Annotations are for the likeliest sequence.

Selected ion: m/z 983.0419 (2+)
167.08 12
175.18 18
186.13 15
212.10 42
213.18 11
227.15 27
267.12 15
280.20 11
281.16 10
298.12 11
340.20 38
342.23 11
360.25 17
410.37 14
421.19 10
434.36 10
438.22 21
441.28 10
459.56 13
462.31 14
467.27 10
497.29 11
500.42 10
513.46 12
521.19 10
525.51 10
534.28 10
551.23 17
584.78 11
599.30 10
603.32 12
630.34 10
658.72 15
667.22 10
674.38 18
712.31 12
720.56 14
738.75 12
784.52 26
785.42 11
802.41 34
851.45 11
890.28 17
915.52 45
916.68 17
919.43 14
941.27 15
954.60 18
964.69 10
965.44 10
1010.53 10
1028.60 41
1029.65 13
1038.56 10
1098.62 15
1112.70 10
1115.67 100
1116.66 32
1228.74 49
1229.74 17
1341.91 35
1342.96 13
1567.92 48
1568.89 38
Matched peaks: 175.18 (y1) | 360.25 (y3) | 674.38 (y6) | 802.41 (y7) | 915.52 (y8) | 1028.60 (y9) | 1115.67 (y10) | 1228.74 (y11) | 1341.91 (y12) | 1567.92 (y14) | 890.28 (y16++) | 342.23 (y3-H2O) | 1098.62 (y10-NH3) | 919.43 (b9-H2O) | 467.27 (a5) | 784.52 (y14++ or y7-H2O) | 916.68 (y8 13C) | 1029.65 (y9 13C) | 1116.66 (y10 13C) | 1229.74 (y11 13C) | 1342.96 (y12 13C) | 1568.89 (y14 13C)
Proposed sequence: VSPNPELLSLLQNAEGKR, near certain
Modified residues: none
Calculated mass: 1964.0691 Da
Error: +0.1 ppm
Explained intensity: 52%
Cleavages seen: 11 of 17
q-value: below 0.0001
Protein's organism: Mus musculus
Neutral mass: 1964.069 Da

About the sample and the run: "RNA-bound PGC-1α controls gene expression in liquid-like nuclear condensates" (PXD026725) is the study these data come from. The sample material stems from Mus musculus. Protein cleavage by trypsin. Expect fragment mass errors of up to 0.5 m/z.